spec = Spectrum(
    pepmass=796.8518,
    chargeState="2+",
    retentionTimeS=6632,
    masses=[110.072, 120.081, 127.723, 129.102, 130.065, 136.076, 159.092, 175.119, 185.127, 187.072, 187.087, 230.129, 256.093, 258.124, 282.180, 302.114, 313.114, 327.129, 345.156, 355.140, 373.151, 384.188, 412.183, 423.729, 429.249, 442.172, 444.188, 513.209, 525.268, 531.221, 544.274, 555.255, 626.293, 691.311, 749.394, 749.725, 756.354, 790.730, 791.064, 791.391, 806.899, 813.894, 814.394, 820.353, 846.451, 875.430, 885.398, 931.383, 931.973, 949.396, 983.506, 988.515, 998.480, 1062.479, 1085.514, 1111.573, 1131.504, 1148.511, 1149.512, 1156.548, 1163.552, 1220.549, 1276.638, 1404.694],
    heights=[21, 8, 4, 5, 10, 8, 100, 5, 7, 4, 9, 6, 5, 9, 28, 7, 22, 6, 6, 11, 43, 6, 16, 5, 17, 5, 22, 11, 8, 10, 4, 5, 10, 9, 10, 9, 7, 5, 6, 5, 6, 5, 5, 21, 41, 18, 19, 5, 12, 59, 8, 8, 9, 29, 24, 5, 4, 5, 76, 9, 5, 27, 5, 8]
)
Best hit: ADWASIEEM[+15.9949]DFPR[+10.0083] - 99%
Chemical formula: C63[13C]6H99N13[15N]4O24S
Mass error: +2.4 ppm
From protein: Eukaryotic translation initiation factor 3 subunit D-1 (eIF3d1, Q9VCK0)
Position in protein: 172-184
Protein's organism: Drosophila melanogaster
Precursor neutral mass: 1591.689 Da
Residues whose order the peaks leave open: A1-D2
Identified fragments: 185.127 y1 | 282.180 y2 | 429.249 y3 | 544.274 y4 | 691.311 y5 | 820.353 y6 | 949.396 y7 | 1062.479 y8 | 1149.512 y9 | 1220.549 y10 | 187.072 b2 | 373.151 b3 | 444.188 b4 | 531.221 b5 | 756.354 y6-CH4SO | 885.398 y7-CH4SO | 931.383 y7-H2O | 998.480 y8-CH4SO | 1085.514 y9-CH4SO | 1131.504 y9-H2O | 1156.548 y10-CH4SO | 355.140 b3-H2O | 513.209 b5-H2O | 626.293 b6-H2O | 345.156 a3 | 230.129 int WA-CO | 258.124 int WA | 302.114 int DW | 120.081 F immonium | 159.092 W immonium

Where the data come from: Sample organism: Drosophila melanogaster. The sample: strain: S2R+; material: cells; silac mix: Hakai knockdown (heavy) vs lacZ control knockdown (light), forward. The proteins underwent trypsin digestion. Instrument used: Q Exactive Plus. Fragmentation used: HCD.